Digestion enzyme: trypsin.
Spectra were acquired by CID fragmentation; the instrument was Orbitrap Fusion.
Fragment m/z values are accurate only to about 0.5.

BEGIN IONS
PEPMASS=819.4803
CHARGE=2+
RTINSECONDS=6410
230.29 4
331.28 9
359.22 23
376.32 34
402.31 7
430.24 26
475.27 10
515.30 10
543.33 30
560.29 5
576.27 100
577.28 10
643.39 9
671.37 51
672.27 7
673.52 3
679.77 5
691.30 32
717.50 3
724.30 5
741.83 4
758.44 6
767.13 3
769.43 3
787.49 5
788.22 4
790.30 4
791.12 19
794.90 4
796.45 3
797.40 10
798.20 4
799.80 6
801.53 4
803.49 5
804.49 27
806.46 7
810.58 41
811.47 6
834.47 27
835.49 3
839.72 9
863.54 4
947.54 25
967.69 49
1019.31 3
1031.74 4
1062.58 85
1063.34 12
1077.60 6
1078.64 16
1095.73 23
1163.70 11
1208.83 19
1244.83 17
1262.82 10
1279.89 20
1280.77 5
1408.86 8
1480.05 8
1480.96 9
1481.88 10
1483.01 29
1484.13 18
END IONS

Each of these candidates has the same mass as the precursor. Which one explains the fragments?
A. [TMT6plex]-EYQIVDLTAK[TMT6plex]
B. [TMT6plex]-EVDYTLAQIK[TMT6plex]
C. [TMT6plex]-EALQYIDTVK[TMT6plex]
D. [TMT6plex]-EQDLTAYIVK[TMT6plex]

C fits best. How many b and y ions does each candidate match? 4 for A, 5 for B, 19 for C and 7 for D.

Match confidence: 0.99
Explained peaks: 331.28 is a1 | 359.22 is b1 | 376.32 is y1 | 402.31 is a2 | 430.24 is b2 | 475.27 is y2 | 515.30 is a3 | 543.33 is b3 | 576.27 is y3 | 577.28 is y3 M+1 | 643.39 is a4 | 671.37 is b4 | 672.27 is b4 M+1 | 691.30 is y4 | 787.49 is y5-NH3 | 804.49 is y5 | 806.46 is a5 | 810.58 is precursor-H2O++ | 834.47 is b5 | 835.49 is b5 M+1 | 947.54 is b6 | 967.69 is y6 | 1062.58 is b7 | 1077.60 is y7-H2O | 1078.64 is y7-NH3 | 1095.73 is y7 | 1163.70 is b8 | 1208.83 is y8 | 1244.83 is b9-H2O | 1262.82 is b9 or y9-NH3 | 1279.89 is y9 | 1280.77 is y9 M+1